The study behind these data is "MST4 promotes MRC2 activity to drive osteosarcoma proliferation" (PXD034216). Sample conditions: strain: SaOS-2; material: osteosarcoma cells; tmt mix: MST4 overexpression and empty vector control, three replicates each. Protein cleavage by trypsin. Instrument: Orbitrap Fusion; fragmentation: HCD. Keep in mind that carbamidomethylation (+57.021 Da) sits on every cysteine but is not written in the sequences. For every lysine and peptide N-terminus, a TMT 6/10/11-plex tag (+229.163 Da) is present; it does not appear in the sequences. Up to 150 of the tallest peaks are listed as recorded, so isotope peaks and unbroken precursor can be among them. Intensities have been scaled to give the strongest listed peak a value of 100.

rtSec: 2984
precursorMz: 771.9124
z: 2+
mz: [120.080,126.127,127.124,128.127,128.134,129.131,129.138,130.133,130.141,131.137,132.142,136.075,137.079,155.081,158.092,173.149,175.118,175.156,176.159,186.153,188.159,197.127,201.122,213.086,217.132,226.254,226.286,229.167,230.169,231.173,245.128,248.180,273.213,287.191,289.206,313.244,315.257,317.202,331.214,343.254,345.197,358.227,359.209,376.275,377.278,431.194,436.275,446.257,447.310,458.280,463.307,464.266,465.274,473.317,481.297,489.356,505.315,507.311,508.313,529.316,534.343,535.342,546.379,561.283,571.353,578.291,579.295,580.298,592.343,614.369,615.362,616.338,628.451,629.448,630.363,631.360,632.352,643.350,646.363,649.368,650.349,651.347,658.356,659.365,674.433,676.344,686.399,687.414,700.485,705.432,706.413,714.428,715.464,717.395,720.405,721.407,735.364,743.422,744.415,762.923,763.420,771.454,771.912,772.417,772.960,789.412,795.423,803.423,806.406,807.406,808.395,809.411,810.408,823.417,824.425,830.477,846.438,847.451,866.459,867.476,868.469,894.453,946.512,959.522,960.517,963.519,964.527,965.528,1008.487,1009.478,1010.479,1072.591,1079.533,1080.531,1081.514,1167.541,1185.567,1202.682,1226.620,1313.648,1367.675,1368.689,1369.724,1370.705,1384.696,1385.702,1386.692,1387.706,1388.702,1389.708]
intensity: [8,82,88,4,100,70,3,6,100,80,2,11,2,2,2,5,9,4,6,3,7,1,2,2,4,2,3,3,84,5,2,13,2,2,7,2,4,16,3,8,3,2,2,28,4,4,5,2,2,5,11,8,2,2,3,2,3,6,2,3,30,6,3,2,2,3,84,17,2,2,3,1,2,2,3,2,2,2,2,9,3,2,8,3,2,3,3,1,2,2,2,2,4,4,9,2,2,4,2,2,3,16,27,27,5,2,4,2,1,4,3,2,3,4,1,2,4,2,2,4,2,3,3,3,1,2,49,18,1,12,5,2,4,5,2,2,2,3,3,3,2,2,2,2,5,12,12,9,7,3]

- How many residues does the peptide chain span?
  The peptide has 10 residues.

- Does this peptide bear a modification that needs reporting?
  No.

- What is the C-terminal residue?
  Lysine, symbol K.

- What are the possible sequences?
  SFDPFADASK (very strong, 99%)

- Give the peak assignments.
  376.28 -> y1 | 463.31 -> y2 | 534.34 -> y3 | 649.37 -> y4 | 720.41 -> y5 | 867.48 -> y6 | 964.53 -> y7 | 1226.62 -> y9 | 317.20 -> b1 | 464.27 -> b2 | 579.30 -> b3 | 676.34 -> b4 | 823.42 -> b5 | 894.45 -> b6 | 1009.48 -> b7 | 1167.54 -> b9 | 631.36 -> y4-18 | 946.51 -> y7-18 | 446.26 -> b2-18 | 561.28 -> b3-18 | 289.21 -> a1 | 436.28 -> a2 | 795.42 -> a5 | 866.46 -> a6 | 771.91 -> precursor^2 | 213.09 -> internal DP | 217.13 -> internal PF-28 | 245.13 -> internal PF | 431.19 -> internal DPFA | 120.08 -> imm F | 230.17 -> tag ion | 126.13 -> tag reporter | 127.12 -> tag reporter | 128.13 -> tag reporter | 128.13 -> tag reporter | 129.13 -> tag reporter | 129.14 -> tag reporter | 130.13 -> tag reporter | 130.14 -> tag reporter | 131.14 -> tag reporter | 132.14 -> tag reporter 13C | 231.17 -> tag ion 13C | 377.28 -> y1 13C | 465.27 -> b2 13C | 535.34 -> y3 13C | 580.30 -> b3 13C | 721.41 -> y5 13C | 772.42 -> precursor^2 13C | 824.43 -> b5 13C | 965.53 -> y7 13C | 1010.48 -> b7 13C

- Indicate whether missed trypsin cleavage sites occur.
  No site was missed.

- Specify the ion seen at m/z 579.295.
  The ion at m/z 579.295 is b3, corresponding to the first 3 residues (SFD), charge 1+.

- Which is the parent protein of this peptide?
  Eukaryotic translation initiation factor 1 (EIF1, P41567), residues 9 to 18.

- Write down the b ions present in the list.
  b1, b2, b3, b4, b5, b6, b7 and b9.